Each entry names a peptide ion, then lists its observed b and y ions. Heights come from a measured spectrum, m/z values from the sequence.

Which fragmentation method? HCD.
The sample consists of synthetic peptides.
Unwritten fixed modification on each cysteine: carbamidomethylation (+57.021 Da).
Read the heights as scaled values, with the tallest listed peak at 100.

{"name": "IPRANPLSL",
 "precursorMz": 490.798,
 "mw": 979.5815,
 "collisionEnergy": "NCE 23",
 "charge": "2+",
 "peak_mz": [132.1019, 211.1441, 219.1339, 276.6663, 325.1927, 367.2452, 381.7347, 425.2507, 429.2708, 434.2560, 543.3137, 552.3253, 649.3780, 762.4621, 770.4519, 849.4941, 867.5047],
 "i": [20, 5, 77, 3, 72, 1, 29, 77, 11, 3, 1, 52, 10, 100, 1, 26, 10],
 "assignment": ["y1+", "b2+", "y2+", "b5++", "b6++", "b3+", "b7++", "b8++", "y4+", "y8++", "y5+", "b5+", "b6+", "b7+", "y7+", "b8+", "y8+"]}

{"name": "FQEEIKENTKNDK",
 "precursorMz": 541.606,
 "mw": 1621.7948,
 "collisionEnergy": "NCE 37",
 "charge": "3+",
 "peak_mz": [147.1128, 262.1397, 276.1343, 360.1878, 376.1827, 405.1768, 424.7090, 488.7565, 504.2776, 534.2195, 545.2986, 605.3253, 609.8199, 647.3035, 674.3412, 681.3384, 719.3682, 738.3704, 848.4108, 904.4411, 976.5058, 1089.5898, 1218.6324],
 "i": [50, 52, 87, 3, 79, 12, 8, 73, 31, 7, 53, 33, 20, 5, 78, 2, 42, 13, 100, 2, 66, 17, 7],
 "assignment": ["y1+", "y2+", "b2+", "y6++", "y3+", "b3+", "y7++", "y8++", "y4+", "b4+", "y9++", "y5+", "y10++", "b5+", "y11++", "b11++", "y6+", "y12++", "y7+", "b7+", "y8+", "y9+", "y10+"]}

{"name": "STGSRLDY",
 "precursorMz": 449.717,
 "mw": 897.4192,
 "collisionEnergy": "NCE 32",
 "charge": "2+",
 "peak_mz": [182.0812, 189.0870, 246.1084, 297.1081, 327.1663, 333.1405, 355.6770, 359.1799, 406.2009, 410.1922, 489.2416, 566.2933, 602.3256, 653.3253, 710.3468, 717.3526, 811.3945],
 "i": [11, 18, 1, 4, 1, 1, 1, 1, 3, 1, 3, 2, 1, 11, 100, 8, 7],
 "assignment": ["y1+", "b2+", "b3+", "y2+", "y5++", "b4+", "y6++", "b7++", "y7++", "y3+", "b5+", "y4+", "b6+", "y5+", "y6+", "b7+", "y7+"]}

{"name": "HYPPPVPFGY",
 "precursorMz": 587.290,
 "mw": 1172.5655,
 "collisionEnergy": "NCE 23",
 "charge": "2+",
 "peak_mz": [182.0812, 239.1026, 296.6476, 301.1295, 346.1818, 386.1711, 394.7081, 468.2423, 483.2238, 495.2350, 496.7531, 582.2922, 592.2878, 679.3450, 691.3562, 776.3978, 873.4505, 935.4774, 992.4988],
 "i": [5, 7, 2, 3, 3, 3, 14, 4, 97, 1, 5, 1, 1, 1, 100, 1, 2, 7, 5],
 "assignment": ["y1+", "y2+", "b5++", "b2+", "b6++", "y3+", "b7++", "b8++", "y4+", "b4+", "b9++", "y5+", "b5+", "y6+", "b6+", "y7+", "y8+", "b8+", "b9+"]}

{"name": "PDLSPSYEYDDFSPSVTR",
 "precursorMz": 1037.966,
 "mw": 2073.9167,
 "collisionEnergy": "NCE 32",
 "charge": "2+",
 "peak_mz": [175.1190, 213.0870, 326.1711, 413.2031, 559.3198, 646.3519, 793.4203, 831.8677, 889.3938, 908.4472, 1023.4742, 1186.5375, 1315.5801, 1662.7281],
 "i": [12, 100, 60, 75, 54, 33, 39, 43, 9, 42, 41, 48, 40, 51],
 "assignment": ["y1+", "b2+", "b3+", "b4+", "y5+", "y6+", "y7+", "y14++", "b8+", "y8+", "y9+", "y10+", "y11+", "y14+"]}

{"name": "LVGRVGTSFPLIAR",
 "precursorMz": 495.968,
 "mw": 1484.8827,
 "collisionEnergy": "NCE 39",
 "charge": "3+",
 "peak_mz": [175.1190, 213.1598, 246.1561, 270.1812, 285.1921, 342.2136, 358.7263, 359.2401, 426.2823, 472.3242, 569.3770, 582.3722, 608.8617, 637.3724, 683.4199, 686.9066, 716.4454, 770.4519, 803.4774, 904.5251, 917.5203, 961.5466, 1014.5731, 1060.6150],
 "i": [30, 7, 9, 5, 25, 6, 1, 36, 5, 40, 100, 2, 1, 48, 3, 24, 4, 19, 4, 1, 7, 4, 1, 3],
 "assignment": ["y1+", "b2+", "y2+", "b3+", "y5++", "b7++", "y6++", "y3+", "b4+", "y4+", "y5+", "b6+", "y11++", "y12++", "b7+", "y13++", "y6+", "b8+", "y7+", "y8+", "b9+", "y9+", "b10+", "y10+"]}

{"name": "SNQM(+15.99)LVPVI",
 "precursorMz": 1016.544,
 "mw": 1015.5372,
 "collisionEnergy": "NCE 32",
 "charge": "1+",
 "peak_mz": [202.0822, 231.1703, 328.2231, 330.1408, 427.2915, 477.1762, 590.2603, 689.3287],
 "i": [6, 3, 16, 44, 6, 100, 59, 16],
 "assignment": ["b2+", "y2+", "y3+", "b3+", "y4+", "b4+", "b5+", "b6+"]}